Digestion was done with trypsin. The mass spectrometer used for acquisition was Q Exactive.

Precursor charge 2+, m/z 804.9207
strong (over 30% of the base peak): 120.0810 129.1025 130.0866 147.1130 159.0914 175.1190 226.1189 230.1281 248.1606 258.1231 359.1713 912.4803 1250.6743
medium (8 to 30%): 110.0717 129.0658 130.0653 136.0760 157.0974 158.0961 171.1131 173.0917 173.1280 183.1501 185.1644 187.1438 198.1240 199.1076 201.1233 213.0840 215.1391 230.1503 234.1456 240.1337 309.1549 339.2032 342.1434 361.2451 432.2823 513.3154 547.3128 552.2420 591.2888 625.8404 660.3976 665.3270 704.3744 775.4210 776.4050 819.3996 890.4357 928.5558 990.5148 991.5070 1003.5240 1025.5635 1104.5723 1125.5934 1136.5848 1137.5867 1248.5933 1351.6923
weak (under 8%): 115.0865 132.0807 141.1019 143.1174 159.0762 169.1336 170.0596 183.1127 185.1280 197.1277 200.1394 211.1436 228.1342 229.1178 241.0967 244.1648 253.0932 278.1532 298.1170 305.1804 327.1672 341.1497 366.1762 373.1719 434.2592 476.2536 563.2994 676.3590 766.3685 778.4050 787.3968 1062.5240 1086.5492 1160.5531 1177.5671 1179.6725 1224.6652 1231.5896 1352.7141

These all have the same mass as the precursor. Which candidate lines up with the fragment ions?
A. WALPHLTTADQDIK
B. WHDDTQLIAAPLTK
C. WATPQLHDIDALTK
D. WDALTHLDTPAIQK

WATPQLHDIDALTK, labeled C. How many b and y ions match? 3 for A, 4 for B, 16 for C and 1 for D.

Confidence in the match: 0.99
Ions assigned: imm. H 110.0717, y1-H2O 129.1025, y1-NH3 130.0866, y1 147.1130, imm. W 159.0914, internal-TP-CO 171.1131, internal-AT 173.0917, internal-AL 185.1280, internal-LT-CO 187.1438, internal-LT-H2O 197.1277, internal-PQ-CO 198.1240, internal-TP 199.1076, internal-DI-CO 201.1233, internal-LT 215.1391, internal-PQ 226.1189, internal-DI 229.1178, a2 230.1281, y2-H2O 230.1503, y2 248.1606, internal-HD 253.0932, b2 258.1231, internal-TPQ-H2O 309.1549, internal-TPQ 327.1672, internal-PQL 339.2032, b3 359.1713, y3 361.2451, internal-LHD 366.1762, y4 432.2823, y5 547.3128, internal-PQLHD 591.2888, y11(2+) 625.8404, y6 660.3976, y12(2+) 676.3590, internal-PQLHDI 704.3744, y7 775.4210, y8 912.4803, y9 1025.5635, b10 1177.5671, b11 1248.5933, y11 1250.6743